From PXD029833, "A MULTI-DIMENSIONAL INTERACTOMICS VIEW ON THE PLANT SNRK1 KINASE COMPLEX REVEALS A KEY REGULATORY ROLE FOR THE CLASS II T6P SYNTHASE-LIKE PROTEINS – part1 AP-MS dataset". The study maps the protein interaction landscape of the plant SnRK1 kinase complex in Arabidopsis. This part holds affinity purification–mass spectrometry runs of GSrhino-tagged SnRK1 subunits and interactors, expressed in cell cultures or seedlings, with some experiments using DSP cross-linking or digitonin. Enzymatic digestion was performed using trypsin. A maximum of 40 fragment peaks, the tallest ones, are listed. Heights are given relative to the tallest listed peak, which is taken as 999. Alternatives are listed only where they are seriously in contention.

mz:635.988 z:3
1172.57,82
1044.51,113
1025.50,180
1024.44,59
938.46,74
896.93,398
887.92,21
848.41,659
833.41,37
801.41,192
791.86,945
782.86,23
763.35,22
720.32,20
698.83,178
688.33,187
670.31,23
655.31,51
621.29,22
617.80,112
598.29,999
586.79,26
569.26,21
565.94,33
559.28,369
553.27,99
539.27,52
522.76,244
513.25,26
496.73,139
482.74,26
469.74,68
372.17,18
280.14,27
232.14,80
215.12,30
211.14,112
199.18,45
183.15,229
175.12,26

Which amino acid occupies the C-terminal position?
Arginine, i.e. R.

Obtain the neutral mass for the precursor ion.
Evaluating 3 × (m/z − 1.00728) gives 1904.942 Da.

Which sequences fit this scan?
IPLGESHFSHLEPTEGR
Confidence: confident

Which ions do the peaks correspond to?
y1 = 175.12 | a2 = 183.15 | b2 = 211.14 | y2 = 232.14 | y5++ = 280.14 | SHF internal = 372.17 | y8++ = 469.74 | y9++ = 513.25 | b10++ = 553.27 | y5 = 559.28 | y15+++ = 565.94 | y10++ = 586.79 | y16+++ = 598.29 | y11++ = 655.31 | y6-H2O = 670.31 | y6 = 688.33 | y12++ = 698.83 | y13++ = 763.35 | y14-H2O++ = 782.86 | y14++ = 791.86 | y7 = 801.41 | y15++ = 848.41 | y16-H2O++ = 887.92 | y16++ = 896.93 | y8 = 938.46 | y9 = 1025.50 | y10 = 1172.57